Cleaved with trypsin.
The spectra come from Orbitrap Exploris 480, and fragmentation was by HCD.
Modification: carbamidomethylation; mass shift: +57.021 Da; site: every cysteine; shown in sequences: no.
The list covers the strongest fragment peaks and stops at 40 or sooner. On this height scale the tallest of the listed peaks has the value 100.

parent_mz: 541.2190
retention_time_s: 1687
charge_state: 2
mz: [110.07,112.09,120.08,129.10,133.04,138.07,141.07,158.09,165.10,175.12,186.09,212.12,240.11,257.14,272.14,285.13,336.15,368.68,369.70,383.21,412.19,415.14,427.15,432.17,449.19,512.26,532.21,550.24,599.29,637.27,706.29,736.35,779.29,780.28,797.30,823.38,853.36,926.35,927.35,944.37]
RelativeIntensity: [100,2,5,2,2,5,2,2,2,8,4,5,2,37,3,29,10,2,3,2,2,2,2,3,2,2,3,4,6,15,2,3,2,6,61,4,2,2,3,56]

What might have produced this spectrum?
HFCSTCNR
Assignment confidence: secure, 99%

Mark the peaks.
immonium H 110.07, y6 797.30, y7 944.37, a2 257.14, b2 285.13, y5 637.27, y1 175.12, y6-NH3 780.28, immonium F 120.08, y4 550.24, y7-NH3 927.35, precursor-H2O^2 532.21, y3-NH3 432.17, y2-NH3 272.14, y6-H2O 779.29, immonium R-NH3 112.09, y1-NH3 158.09, y7-H2O 926.35, immonium C(cam) 133.04, b3-H2O 427.15, y3 449.19

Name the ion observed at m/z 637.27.
m/z 637.27, ion y5, the last 5 residues (STCNR), charge 1+.

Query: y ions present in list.
y1, y3, y4, y5, y6 and y7.

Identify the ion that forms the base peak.
For m/z 110.07, the assignment is immonium H: the immonium ion of histidine.

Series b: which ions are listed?
b2.